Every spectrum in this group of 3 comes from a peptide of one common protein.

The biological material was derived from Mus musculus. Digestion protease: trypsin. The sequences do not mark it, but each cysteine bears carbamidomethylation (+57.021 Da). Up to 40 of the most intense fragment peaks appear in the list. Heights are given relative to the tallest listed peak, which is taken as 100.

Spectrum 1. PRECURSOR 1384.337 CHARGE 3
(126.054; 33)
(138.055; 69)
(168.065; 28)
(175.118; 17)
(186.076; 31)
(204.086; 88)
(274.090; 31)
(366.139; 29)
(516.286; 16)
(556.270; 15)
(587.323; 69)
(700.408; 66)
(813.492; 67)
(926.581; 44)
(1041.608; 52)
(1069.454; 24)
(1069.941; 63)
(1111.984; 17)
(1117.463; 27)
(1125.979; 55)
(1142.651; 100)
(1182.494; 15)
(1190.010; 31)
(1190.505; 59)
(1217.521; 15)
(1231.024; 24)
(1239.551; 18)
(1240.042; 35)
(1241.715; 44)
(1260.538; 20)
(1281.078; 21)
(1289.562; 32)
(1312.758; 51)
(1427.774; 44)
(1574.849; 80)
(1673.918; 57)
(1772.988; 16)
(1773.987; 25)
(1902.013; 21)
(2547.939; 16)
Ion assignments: 175.118 y1; 516.286 y4; 587.323 y5; 700.408 y6; 813.492 y7; 926.581 y8; 1041.608 y9; 1142.651 y10; 1241.715 y11; 1312.758 y12; 1427.774 y13; 1574.849 y14; 1673.918 y15; 1772.988 y16; 556.270 b5; 1260.538 b10; 1125.979 b19++; 1190.010 b20++; 1239.551 b21++; 1117.463 b19-NH3++; 1231.024 b21-NH3++; 1190.505 b20++ M+1; 1240.042 b21++ M+1; 1773.987 y16 M+1
Ranked matches:
- SPNKEIYCHMTCATDTNNIQVVFDAVTDIIIANNLR (almost certain, 99%)

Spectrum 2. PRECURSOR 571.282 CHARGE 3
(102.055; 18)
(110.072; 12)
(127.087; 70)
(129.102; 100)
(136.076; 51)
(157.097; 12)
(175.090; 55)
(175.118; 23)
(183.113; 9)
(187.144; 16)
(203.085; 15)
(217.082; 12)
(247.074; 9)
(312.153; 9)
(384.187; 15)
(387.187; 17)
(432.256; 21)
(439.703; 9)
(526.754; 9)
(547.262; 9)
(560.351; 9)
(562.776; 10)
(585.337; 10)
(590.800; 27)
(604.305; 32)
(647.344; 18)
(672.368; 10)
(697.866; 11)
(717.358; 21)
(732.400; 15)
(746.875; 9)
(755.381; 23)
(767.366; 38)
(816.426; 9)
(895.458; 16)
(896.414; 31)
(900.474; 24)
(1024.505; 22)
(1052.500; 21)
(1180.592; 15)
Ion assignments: 432.256 y3; 560.351 y4; 732.400 y6; 895.458 y7; 1024.505 y8; 1180.592 y10; 590.800 y10++; 647.344 y11++; 697.866 y12++; 755.381 y13++; 203.085 b2; 129.102 y1-H2O; 175.090 a2; 387.187 DTLG internal; 102.055 E immonium; 136.076 Y immonium
Ranked matches:
- AMDTLGVEYGDKERK (almost certain, 99%)

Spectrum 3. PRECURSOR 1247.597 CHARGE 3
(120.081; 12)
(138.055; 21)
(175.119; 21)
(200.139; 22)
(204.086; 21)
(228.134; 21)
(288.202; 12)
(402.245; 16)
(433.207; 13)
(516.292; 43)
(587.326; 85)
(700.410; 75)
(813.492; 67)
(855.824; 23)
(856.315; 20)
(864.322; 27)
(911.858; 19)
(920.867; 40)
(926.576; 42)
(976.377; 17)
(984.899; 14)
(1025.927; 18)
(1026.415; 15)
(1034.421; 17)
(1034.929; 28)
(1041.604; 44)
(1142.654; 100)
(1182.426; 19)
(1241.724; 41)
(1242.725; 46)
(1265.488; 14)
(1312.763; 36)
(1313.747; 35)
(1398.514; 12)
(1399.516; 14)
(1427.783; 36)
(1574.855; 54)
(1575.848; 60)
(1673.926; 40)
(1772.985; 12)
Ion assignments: 175.119 y1; 288.202 y2; 402.245 y3; 516.292 y4; 587.326 y5; 700.410 y6; 813.492 y7; 926.576 y8; 1041.604 y9; 1142.654 y10; 1241.724 y11; 1312.763 y12; 1427.783 y13; 1574.855 y14; 1673.926 y15; 1772.985 y16; 1182.426 b9; 1398.514 b11; 864.322 b14++; 920.867 b15++; 984.899 b16++; 1034.421 b17++; 1265.488 b10-H2O; 855.824 b14-NH3++; 911.858 b15-H2O++; 976.377 b16-NH3++; 1025.927 b17-NH3++; 200.139 NI-CO internal; 228.134 NI internal; 433.207 VFDA internal; 120.081 F immonium; 1034.929 b17++ M+1; 1242.725 y11 M+1; 1399.516 b11 M+1; 1575.848 y14 M+1
Ranked matches:
- EIYCHM(+15.99)TCATDTNNIQVVFDAVTDIIIANNLR (almost certain, 99%)

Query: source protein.
Guanine nucleotide-binding protein G(o) subunit alpha (Gnao1, P18872).

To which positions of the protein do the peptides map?
AMDTLGVEYGDKERK (87-101), SPNKEIYCHMTCATDTNNIQVVFDAVTDIIIANNLR (314-349), EIYCHMTCATDTNNIQVVFDAVTDIIIANNLR (318-349).

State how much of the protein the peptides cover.
Of 354 residues, they cover 51 (14%).